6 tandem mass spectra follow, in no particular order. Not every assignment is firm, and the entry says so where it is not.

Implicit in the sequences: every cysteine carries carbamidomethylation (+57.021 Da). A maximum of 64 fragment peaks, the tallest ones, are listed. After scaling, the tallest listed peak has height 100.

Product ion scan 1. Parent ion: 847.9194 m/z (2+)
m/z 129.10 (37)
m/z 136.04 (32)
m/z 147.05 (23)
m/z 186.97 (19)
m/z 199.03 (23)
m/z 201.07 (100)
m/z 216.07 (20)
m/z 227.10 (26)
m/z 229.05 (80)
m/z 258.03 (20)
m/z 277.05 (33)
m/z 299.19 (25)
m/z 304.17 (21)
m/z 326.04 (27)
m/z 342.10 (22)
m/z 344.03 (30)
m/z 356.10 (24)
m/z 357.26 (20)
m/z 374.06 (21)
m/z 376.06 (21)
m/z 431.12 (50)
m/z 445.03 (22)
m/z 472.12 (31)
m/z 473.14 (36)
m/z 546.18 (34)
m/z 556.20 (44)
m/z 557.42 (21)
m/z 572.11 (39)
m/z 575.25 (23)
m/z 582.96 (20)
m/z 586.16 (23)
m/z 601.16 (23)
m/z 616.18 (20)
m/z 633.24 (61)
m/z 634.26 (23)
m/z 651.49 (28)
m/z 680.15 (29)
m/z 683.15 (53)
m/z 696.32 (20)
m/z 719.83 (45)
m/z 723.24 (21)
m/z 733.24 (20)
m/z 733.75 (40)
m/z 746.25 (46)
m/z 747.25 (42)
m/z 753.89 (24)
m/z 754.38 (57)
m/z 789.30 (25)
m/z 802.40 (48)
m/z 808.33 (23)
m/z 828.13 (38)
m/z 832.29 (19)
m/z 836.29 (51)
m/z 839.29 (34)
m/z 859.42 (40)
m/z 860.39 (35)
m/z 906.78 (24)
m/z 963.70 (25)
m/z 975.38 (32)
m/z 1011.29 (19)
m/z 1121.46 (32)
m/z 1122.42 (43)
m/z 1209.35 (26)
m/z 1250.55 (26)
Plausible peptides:
* DLDTQFDIISDGNLK picked at isotope +1 (secure)
Annotation: 129.10 y1-H2O; 147.05 y1; 201.07 a2; 229.05 b2; 326.04 b3-H2O; 344.03 b3; 356.10 y3-H2O; 374.06 y3; 431.12 y4; 445.03 b4; 546.18 y5; 556.20 b5-NH3; 616.18 y6-NH3 or y11-H2O^2; 633.24 y6; 634.26 y6+i; 733.75 y13^2; 746.25 y7; 839.29 precursor-NH3^2; 859.42 y8; 1121.46 y10

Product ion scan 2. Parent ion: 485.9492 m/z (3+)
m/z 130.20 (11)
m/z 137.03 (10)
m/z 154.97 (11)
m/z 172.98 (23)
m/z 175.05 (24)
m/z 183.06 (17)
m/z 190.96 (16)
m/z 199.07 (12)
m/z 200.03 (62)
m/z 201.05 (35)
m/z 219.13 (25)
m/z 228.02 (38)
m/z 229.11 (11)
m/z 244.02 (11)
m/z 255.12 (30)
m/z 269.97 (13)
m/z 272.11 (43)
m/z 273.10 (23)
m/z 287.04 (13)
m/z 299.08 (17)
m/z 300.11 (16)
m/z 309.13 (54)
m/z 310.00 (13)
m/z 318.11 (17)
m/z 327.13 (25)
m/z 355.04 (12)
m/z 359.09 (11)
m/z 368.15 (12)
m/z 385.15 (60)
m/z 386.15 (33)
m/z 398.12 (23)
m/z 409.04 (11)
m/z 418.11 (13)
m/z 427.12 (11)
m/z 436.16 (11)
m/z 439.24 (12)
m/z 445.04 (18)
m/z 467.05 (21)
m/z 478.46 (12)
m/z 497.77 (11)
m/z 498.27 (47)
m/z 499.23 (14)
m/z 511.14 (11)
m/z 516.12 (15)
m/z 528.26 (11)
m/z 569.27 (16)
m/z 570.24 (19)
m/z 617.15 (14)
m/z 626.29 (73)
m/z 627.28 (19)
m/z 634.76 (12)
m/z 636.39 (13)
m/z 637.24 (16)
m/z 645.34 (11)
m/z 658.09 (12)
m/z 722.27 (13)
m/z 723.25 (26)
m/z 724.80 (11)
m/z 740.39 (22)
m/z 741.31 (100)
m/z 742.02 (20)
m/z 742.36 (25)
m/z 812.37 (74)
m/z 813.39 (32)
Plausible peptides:
* NLVAFVAN(+0.98)GAILPR (probable)
Annotation: 175.05 y1; 200.03 a2; 228.02 b2; 272.11 y2; 299.08 a3; 309.13 b3-H2O; 327.13 b3; 368.15 y3-NH3; 385.15 y3; 398.12 b4; 498.27 y4; 499.23 y4+i; 569.27 y5; 626.29 y6; 741.31 y7; 812.37 y8; 813.39 y8+i

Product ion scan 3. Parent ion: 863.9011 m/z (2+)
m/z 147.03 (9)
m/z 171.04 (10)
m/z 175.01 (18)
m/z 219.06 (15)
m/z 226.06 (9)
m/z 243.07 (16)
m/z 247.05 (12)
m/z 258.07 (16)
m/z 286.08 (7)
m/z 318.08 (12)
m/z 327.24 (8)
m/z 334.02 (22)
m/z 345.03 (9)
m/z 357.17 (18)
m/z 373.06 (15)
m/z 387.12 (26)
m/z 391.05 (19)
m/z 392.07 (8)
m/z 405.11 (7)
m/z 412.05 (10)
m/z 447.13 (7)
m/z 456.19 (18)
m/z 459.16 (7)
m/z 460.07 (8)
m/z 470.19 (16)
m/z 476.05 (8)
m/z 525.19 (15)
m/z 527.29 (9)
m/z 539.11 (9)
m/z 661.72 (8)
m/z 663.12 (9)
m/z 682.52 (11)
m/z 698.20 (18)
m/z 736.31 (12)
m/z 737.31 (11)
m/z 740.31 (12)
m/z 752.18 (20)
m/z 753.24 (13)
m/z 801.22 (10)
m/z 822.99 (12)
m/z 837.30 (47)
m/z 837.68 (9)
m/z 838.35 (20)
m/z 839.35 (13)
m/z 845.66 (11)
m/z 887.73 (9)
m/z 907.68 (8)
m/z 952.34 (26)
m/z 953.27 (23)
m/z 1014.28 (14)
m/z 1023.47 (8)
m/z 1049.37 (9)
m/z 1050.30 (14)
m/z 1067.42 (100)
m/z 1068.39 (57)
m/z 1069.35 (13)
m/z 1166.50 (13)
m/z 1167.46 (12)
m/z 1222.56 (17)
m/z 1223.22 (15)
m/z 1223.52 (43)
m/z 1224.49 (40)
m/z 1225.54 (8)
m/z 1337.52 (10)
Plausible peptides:
* GSMDLGVN(+0.98)DTSFDLVR (probable)
Annotation: 175.01 y1; 258.07 b3-H2O; 373.06 b4-H2O; 387.12 y3; 391.05 b4; 476.05 a5; 736.31 y6; 837.30 y7; 952.34 y8; 1049.37 y9-H2O; 1050.30 a11 or y9-NH3; 1067.42 y9; 1068.39 y9+i; 1166.50 y10; 1167.46 y10+i; 1223.52 y11; 1224.49 y11+i

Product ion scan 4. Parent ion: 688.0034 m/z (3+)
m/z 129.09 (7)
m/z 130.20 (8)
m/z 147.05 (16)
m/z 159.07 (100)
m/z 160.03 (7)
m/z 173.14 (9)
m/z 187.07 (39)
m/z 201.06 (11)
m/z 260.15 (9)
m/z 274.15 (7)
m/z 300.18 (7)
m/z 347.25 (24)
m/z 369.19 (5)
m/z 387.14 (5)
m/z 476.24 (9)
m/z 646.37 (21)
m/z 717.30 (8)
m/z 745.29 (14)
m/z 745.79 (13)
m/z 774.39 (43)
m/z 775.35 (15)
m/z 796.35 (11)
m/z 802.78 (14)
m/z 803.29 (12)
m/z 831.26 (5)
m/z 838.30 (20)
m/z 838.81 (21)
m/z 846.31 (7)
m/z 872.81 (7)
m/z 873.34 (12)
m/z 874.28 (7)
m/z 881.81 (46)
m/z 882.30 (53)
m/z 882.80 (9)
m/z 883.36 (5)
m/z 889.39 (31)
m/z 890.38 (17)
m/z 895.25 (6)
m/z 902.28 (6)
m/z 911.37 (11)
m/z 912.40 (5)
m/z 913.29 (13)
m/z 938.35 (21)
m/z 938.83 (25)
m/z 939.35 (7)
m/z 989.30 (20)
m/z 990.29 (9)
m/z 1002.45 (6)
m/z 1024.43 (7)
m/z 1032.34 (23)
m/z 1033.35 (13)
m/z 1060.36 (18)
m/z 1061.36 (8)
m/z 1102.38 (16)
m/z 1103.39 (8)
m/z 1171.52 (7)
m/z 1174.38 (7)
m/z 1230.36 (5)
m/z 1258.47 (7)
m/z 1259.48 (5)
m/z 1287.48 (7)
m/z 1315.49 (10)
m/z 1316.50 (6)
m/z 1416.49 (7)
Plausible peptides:
* SVISADSSGSFIDGAGLESLK with a sodium ion in place of a proton (+21.982 Da); the site is not settled (probable)
Annotation: 129.09 y1-H2O; 147.05 y1; 159.07 a2; 187.07 b2; 260.15 y2; 300.18 b3; 347.25 y3; 369.19 b4-H2O; 387.14 b4; 476.24 y4; 646.37 y6; 717.30 y7; 745.29 y15^2; 774.39 y8; 775.35 y8+i; 802.78 y16^2; 838.81 y17^2; 872.81 y18-H2O^2; 882.30 y18^2; 911.37 y9; 912.40 y9+i; 938.83 y19^2; 1024.43 y10; 1171.52 y11; 1258.47 y12; 1259.48 y12+i; 1315.49 y13; 1316.50 y13+i; 1416.49 b15

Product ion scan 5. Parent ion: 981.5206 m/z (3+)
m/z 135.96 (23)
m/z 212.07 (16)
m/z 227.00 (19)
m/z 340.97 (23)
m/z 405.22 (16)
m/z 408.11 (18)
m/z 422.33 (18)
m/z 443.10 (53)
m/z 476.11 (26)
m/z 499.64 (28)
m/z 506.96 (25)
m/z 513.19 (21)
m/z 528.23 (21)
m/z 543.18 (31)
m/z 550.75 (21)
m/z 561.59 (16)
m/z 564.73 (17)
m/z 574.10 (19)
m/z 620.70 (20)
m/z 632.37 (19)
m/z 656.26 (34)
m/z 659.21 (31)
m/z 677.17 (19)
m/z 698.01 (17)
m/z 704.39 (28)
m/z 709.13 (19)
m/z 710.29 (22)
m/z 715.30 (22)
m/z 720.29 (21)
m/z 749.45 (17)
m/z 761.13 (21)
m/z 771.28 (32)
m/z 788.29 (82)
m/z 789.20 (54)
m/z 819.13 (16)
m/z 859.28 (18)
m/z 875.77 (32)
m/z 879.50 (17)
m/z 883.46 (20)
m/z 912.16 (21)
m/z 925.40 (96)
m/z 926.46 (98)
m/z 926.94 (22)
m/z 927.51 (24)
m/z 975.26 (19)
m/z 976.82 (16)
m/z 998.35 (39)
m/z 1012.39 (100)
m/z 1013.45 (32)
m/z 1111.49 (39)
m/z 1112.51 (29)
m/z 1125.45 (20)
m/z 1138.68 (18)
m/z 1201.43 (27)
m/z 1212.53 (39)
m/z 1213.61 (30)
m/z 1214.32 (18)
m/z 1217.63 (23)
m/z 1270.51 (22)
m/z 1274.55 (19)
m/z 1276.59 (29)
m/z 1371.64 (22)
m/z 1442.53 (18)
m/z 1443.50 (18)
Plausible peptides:
* N(+0.98)FHLFQPLLYQVATGSLSPGDIASPLR (probable)
* NFHLFQ(+0.98)PLLYQVATGSLSPGDIASPLR (outside chance)
Annotation, taking the likeliest candidate: 135.96 Imm-Y; 443.10 b7^2; 499.64 b8^2; 513.19 b4; 543.18 y5; 656.26 y6; 771.28 y7; 788.29 b6; 789.20 b6+i; 925.40 y9; 998.35 b8; 1012.39 y10; 1013.45 y10+i; 1111.49 b9; 1112.51 b9+i; 1125.45 y11; 1212.53 y12; 1213.61 y12+i; 1270.51 b24-H2O^2; 1274.55 b10

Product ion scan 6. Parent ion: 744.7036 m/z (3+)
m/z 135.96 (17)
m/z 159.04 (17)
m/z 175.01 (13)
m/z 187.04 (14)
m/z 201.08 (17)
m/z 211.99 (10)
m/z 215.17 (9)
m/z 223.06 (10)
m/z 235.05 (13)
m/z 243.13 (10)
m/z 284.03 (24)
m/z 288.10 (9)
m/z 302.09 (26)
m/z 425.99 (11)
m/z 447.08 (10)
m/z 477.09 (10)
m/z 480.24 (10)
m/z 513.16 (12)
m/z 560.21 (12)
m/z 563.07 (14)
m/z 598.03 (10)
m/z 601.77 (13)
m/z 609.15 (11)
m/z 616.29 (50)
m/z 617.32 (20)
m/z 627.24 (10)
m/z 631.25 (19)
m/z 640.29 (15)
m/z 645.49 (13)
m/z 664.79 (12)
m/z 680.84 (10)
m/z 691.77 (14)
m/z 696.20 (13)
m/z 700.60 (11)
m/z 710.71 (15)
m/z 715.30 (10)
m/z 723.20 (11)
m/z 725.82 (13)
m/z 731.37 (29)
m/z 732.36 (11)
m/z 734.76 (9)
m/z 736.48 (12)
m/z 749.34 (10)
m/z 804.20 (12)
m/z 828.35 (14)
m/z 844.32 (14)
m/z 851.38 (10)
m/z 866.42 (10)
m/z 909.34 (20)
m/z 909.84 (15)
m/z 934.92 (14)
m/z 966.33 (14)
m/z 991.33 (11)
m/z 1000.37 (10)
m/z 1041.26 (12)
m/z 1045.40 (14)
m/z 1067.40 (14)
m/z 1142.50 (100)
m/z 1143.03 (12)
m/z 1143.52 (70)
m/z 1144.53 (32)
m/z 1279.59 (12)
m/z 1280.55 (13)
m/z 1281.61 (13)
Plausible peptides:
* VSDLYDM(+15.99)IHPNSLN(+0.98)NLTIR (favoured)
* VSDLYDM(+15.99)IHPNSLNN(+0.98)LTIR (outside chance)
Annotation, taking the likeliest candidate: 135.96 Imm-Y; 159.04 a2; 175.01 y1; 187.04 b2; 284.03 b3-H2O; 288.10 y2; 302.09 b3; 560.21 b5-H2O; 616.29 y5; 617.32 y5+i; 640.29 y11^2; 731.37 y6; 732.36 y6+i; 828.35 y14^2; 844.32 y7; 909.34 y15^2; 1045.40 y9; 1067.40 y18^2; 1142.50 y10; 1279.59 y11

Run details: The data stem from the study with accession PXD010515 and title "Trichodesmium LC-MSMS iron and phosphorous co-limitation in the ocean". The analysed material came from Trichodesmium erythraeum IMS101. Experimental condition: strain: IMS101. Proteolysis was carried out with trypsin. What were the spectra measured on? Orbitrap Fusion. MS2 resolution: low (0.5 m/z tolerance).